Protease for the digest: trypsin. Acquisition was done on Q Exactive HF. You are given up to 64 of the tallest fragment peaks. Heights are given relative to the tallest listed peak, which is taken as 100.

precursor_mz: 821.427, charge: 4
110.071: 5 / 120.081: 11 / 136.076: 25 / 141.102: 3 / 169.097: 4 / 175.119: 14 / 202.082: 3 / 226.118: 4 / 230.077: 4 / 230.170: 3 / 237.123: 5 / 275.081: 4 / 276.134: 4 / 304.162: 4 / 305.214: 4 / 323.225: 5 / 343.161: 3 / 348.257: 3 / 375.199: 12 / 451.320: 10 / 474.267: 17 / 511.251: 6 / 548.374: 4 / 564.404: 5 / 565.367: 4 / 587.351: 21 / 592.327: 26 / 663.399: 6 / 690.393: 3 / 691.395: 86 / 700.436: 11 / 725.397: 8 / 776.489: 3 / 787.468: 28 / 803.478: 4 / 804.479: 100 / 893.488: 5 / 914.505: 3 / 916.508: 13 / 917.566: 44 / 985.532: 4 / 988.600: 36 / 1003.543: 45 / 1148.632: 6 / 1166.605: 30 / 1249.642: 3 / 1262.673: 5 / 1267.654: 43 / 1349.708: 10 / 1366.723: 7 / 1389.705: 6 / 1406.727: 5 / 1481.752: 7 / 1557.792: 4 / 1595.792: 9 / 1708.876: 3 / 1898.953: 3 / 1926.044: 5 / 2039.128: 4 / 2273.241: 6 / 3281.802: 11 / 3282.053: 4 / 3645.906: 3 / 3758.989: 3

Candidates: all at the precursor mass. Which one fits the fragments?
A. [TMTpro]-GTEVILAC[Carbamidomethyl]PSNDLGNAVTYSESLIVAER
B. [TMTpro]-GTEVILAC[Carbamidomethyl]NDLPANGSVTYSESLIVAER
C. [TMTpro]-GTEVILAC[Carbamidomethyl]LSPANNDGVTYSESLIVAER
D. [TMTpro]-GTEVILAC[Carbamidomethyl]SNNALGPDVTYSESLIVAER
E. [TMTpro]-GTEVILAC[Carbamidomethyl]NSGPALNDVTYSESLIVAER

Option E: [TMTpro]-GTEVILAC[Carbamidomethyl]NSGPALNDVTYSESLIVAER.

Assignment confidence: high, 99%
Peak annotations: 175.119: y1, 304.162: y2, 375.199: y3, 474.267: y4, 587.351: y5, 700.436: y6, 787.468: y7, 916.508: y8, 1003.543: y9, 1166.605: y10, 1267.654: y11, 1366.723: y12, 1481.752: y13, 1595.792: y14, 1708.876: y15, 592.327: b3, 691.395: b4, 804.479: b5, 917.566: b6, 988.600: b7, 1148.632: b8, 1262.673: b9, 1349.708: b10, 1406.727: b11, 985.532: y9-H2O, 1249.642: y11-H2O, 1389.705: b11-NH3, 1557.792: b13-NH3, 1898.953: b16-H2O, 663.399: a4, 776.489: a5, 141.102: int. PA-CO, 169.097: int. PA, 202.082: int. NS, 226.118: int. GPA, 230.077: int. ND, 275.081: int. C[Carbamidomethyl]N, 343.161: int. LND, 511.251: int. PALND, 136.076: Y immonium, 305.214: intact tag